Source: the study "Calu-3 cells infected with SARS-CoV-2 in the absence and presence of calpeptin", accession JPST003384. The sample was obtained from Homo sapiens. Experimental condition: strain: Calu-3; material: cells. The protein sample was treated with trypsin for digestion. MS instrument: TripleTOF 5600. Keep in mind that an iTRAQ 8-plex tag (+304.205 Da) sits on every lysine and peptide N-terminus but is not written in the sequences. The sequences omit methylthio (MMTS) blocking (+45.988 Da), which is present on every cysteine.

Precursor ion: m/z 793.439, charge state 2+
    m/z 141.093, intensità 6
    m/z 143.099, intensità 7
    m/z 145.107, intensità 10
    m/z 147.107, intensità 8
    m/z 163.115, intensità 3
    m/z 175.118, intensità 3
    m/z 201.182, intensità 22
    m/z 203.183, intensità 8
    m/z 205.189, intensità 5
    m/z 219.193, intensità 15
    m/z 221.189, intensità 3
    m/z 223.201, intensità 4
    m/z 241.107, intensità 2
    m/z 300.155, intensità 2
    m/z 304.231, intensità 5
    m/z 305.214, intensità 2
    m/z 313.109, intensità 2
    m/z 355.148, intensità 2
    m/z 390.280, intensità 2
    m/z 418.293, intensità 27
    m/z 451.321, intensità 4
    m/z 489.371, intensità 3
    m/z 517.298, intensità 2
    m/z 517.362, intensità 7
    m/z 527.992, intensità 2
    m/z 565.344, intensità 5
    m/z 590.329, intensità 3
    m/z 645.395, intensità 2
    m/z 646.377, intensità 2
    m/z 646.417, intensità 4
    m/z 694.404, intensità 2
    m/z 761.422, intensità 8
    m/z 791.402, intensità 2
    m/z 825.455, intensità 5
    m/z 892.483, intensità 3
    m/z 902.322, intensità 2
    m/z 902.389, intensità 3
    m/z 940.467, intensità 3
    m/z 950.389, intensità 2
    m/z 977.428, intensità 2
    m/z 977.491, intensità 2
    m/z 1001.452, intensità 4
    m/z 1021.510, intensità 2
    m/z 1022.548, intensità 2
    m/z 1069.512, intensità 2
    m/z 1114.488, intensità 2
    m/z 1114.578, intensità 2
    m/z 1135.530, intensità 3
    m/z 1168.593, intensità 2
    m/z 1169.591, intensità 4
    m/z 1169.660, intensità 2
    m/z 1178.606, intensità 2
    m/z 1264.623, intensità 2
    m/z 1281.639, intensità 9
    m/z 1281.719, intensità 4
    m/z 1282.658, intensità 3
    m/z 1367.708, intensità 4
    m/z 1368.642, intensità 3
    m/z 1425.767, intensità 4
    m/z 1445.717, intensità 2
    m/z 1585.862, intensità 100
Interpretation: LVEDMENK 99%
Chemical formula: C54[13C]14H116N16[15N]2O22S
Calculated mass: 1584.8643 Da
Share of listed intensity explained: 49%
Backbone bonds with an ion: 7 of 7
Species: Homo sapiens
Residues whose order the peaks leave open: none
Labelled peaks: 451.321 y1, 694.404 y3, 825.455 y4, 940.467 y5, 1069.512 y6, 1168.593 y7, 418.293 b1, 517.362 b2, 646.417 b3, 761.422 b4, 892.483 b5, 1021.510 b6, 489.371 a2, 1585.862 precursor, 305.214 cleaved tag